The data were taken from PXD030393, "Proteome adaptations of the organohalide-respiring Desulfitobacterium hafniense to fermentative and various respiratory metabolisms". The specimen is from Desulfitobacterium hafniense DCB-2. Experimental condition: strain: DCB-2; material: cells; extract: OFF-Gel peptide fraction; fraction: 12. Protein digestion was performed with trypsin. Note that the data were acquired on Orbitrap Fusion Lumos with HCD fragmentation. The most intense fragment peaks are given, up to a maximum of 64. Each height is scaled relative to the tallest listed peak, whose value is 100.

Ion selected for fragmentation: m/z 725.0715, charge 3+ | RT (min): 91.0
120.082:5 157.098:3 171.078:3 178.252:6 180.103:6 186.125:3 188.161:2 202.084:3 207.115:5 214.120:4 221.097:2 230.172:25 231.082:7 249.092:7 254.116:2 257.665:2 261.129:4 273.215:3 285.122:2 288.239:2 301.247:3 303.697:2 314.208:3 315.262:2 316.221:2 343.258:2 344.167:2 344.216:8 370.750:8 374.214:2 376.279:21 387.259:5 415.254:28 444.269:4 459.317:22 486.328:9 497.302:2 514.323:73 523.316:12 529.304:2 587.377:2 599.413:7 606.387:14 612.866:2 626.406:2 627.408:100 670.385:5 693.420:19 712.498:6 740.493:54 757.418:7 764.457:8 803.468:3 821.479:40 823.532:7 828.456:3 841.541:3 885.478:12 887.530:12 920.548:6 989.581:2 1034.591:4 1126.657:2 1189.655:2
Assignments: 376.279 -> y1 +K[TMT6plex], 523.316 -> y2 +M[Oxidation], 670.385 -> y3 +F, 757.418 -> y4 +S, 828.456 -> y5 +A, 885.478 -> y6 +G, 344.216 -> b1 +[TMT6plex]-N, 415.254 -> b2 +A, 514.323 -> b3 +V, 627.408 -> b4 +I, 740.493 -> b5 +I, 887.530 -> b6 +M[Oxidation], 1189.655 -> b9 +TSN, 459.317 -> y2-CH4SO, 606.387 -> y3-CH4SO, 693.420 -> y4-CH4SO, 764.457 -> y5-CH4SO, 821.479 -> y6-CH4SO, 920.548 -> y7-CH4SO, 1034.591 -> y8-CH4SO, 497.302 -> b3-NH3, 823.532 -> b6-CH4SO, 316.221 -> a1, 387.259 -> a2, 486.328 -> a3, 599.413 -> a4, 712.498 -> a5, 157.098 -> int VG, 186.125 -> int NV-CO, 202.084 -> int SN, 214.120 -> int NV, 221.097 -> int M[Oxidation]T-CO, 231.082 -> int M[Oxidation]T-H2O, 249.092 -> int M[Oxidation]T, 261.129 -> int IM[Oxidation], 374.214 -> int IIM[Oxidation], 120.082 -> imm F, 230.172 -> tag ion
Suggested sequence: [TMT6plex]-NAVIIM[Oxidation]TSNVGASFM[Oxidation]K[TMT6plex]
Estimated confidence: 99%
PTMs: a TMT 6/10/11-plex tag on the N-terminus, oxidation on M6, oxidation on M15 and a TMT 6/10/11-plex tag on K16
Formula: C89[13C]8H163N21[15N]2O28S2
Calculated monoisotopic mass: 2172.1688 Da
Share of listed intensity explained: 88%
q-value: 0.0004
Taxon: Desulfitobacterium hafniense